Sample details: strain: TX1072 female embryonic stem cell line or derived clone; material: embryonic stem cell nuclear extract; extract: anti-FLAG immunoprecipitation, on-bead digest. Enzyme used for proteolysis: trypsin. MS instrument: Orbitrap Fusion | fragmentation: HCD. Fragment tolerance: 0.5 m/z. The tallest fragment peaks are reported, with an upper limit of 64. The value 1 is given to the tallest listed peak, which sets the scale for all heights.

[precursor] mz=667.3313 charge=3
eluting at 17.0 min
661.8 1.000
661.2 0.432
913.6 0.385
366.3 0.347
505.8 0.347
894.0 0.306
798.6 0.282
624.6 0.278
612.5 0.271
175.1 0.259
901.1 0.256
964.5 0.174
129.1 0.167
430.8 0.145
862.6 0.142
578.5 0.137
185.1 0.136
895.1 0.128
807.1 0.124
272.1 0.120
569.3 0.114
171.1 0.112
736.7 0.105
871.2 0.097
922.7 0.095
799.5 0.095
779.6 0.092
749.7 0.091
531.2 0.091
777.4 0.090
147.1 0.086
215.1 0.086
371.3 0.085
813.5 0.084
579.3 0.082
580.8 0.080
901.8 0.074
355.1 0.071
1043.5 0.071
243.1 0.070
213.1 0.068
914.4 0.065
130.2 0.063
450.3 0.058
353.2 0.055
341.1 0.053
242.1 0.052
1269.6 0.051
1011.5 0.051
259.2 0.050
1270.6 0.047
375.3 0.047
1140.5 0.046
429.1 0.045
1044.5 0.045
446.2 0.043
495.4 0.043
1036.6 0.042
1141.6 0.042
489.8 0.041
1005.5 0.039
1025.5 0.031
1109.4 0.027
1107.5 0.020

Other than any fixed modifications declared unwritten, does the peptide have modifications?
None to report.

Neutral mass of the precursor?
Taking the proton mass 1.00728 off the m/z and then multiplying by 3 gives 1998.972 Da.

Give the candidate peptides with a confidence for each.
ELQDRNALAEEAREAER - confident, 99%

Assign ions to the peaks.
y1 (175.1) | y3 (375.3) | y6(2+) (366.3) | y7(2+) (430.8) | y8(2+) (495.4) | y9(2+) (531.2) | y13(3+) (505.8) | y16(3+) (624.6) | b2 (243.1) | b3 (371.3) | b9 (1011.5) | b10 (1140.5) | b11 (1269.6) | b14(2+) (813.5) | b16(2+) (913.6) | y9-NH3 (1043.5) | y10-H2O(2+) (578.5) | b3-H2O (353.2) | a2 (215.1) | precursor-H2O(3+) (661.2) | y9-NH3 iso1 (1044.5) | b10 iso1 (1141.6) | b11 iso1 (1270.6)